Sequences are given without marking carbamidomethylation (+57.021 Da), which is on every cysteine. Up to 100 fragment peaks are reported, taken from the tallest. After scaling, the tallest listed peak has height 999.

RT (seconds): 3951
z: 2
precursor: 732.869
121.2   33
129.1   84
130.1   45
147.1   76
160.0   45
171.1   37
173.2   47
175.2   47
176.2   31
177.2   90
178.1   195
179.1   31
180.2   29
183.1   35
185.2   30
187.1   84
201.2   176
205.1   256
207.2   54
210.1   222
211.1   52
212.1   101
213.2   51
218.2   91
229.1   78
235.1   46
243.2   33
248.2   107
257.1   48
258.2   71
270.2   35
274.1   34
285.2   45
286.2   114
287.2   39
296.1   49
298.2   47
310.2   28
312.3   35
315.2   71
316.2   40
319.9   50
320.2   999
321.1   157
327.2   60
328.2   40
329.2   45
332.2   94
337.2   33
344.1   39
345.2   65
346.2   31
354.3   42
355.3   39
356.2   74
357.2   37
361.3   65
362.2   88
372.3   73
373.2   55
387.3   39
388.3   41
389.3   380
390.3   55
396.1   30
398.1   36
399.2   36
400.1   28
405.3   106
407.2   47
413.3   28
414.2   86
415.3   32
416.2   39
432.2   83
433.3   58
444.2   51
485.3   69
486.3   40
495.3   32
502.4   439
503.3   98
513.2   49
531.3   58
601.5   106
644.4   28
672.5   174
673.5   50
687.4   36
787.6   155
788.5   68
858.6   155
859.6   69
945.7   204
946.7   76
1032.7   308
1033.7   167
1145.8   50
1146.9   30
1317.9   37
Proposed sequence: FGDLSSADAVLGNAK
Chance of being right: 99%
Not ruled out: none found
Modified residues: none | Chemical formula: C63H101N17O23 | Calculated mass: 1463.7256 Da | Bonds covered: 13 of 14 | Observed mass: 1463.723 Da | Termini: one end was not made by the enzyme | Residues whose order the peaks leave open: A14-K15
Ions assigned: 177.2 [a2+] | 187.1 [b2-H2O+] | 201.2 [y2-NH3+] | 205.1 [b2+] | 218.2 [y2+] | 320.2 [b3+] | 332.2 [y3+] | 389.3 [y4+] | 390.3 [y4+ isotope] | 405.3 [a4+] | 502.4 [y5+] | 503.3 [y5+ isotope] | 601.5 [y6+] | 672.5 [y7+] | 673.5 [y7+ isotope] | 787.6 [y8+] | 788.5 [y8+ isotope] | 858.6 [y9+] | 859.6 [y9+ isotope] | 945.7 [y10+] | 946.7 [y10+ isotope] | 1032.7 [y11+] | 1033.7 [y11+ isotope] | 1145.8 [y12+] | 1146.9 [y12+ isotope] | 1317.9 [y14+]

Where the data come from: Proteolytic enzyme: trypsin. Fragmentation technique: HCD. Fragments were measured at unit resolution, so match them within 0.5 m/z.